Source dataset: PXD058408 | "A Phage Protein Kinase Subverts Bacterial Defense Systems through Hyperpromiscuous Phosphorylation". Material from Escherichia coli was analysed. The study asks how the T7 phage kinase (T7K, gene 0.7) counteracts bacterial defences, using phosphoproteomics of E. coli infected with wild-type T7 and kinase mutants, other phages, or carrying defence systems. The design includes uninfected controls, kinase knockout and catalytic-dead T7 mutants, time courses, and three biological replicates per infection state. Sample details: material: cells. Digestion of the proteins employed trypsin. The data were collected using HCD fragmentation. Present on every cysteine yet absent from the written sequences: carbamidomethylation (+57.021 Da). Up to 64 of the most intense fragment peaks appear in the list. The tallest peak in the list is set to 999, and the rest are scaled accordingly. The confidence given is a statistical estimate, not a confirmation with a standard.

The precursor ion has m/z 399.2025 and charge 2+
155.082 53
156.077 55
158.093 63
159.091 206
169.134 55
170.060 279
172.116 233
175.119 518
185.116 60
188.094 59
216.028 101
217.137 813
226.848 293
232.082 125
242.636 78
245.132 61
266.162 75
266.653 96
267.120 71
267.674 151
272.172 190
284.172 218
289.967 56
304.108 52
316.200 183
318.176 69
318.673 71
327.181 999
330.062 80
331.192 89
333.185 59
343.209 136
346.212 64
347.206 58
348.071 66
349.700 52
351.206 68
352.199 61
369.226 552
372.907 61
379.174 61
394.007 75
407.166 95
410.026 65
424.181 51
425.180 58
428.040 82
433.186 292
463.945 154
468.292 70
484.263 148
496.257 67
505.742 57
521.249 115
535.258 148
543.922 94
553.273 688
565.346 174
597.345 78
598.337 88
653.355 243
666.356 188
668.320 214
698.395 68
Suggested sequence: MIGPDHK (very likely, 95%)
Precursor mass error: +0.4 ppm; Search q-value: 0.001; Measured neutral mass: 796.390 Da; Stretches of unproven order: G3-D5, H6-K7
Identified fragments: 217.137 -> a2; 553.273 -> y5; 284.172 -> y2; 666.356 -> y6; 535.258 -> y5-H2O; 407.166 -> internal-GPDH; 266.162 -> y2-H2O; 245.132 -> b2